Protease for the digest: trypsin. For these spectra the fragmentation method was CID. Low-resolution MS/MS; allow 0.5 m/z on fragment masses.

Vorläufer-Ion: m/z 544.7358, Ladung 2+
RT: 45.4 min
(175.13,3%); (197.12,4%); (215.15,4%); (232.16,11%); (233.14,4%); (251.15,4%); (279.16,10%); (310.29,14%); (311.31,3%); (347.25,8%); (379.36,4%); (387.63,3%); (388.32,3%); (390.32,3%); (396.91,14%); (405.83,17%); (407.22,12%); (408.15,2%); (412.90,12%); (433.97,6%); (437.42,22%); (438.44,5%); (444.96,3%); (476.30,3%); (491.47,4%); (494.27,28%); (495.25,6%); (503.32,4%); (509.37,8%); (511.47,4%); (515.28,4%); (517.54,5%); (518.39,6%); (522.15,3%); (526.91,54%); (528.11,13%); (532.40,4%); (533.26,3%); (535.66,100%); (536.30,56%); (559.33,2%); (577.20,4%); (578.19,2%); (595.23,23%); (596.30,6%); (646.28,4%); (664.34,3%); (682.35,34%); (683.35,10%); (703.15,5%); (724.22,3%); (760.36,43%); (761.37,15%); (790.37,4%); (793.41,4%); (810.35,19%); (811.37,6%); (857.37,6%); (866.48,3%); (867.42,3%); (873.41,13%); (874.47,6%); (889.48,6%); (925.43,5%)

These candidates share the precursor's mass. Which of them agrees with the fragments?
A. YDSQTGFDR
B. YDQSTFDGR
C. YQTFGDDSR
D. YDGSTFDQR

B. Matching the b and y ions to the spectrum gives 8 for A, 12 for B, 2 for C and 5 for D.

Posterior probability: 99%
Peak assignments: prec-H2O²⁺ = 535.66; y6 = 682.35; y4 or b4 = 494.27; b5 or y5 = 595.23; y7 = 810.35; y7²⁺ = 405.83; y7-H2O²⁺ = 396.91; b3 = 407.22; y2 = 232.16; y6 M+1 = 683.35; b2 = 279.16; y3 = 347.25; y7 M+1 = 811.37; b7 = 857.37; y8 = 925.43; y2-NH3 = 215.15; y7-NH3 = 793.41; a2 = 251.15; y1 = 175.13; y6-H2O = 664.34; b6-H2O = 724.22; b3 M+1 = 408.15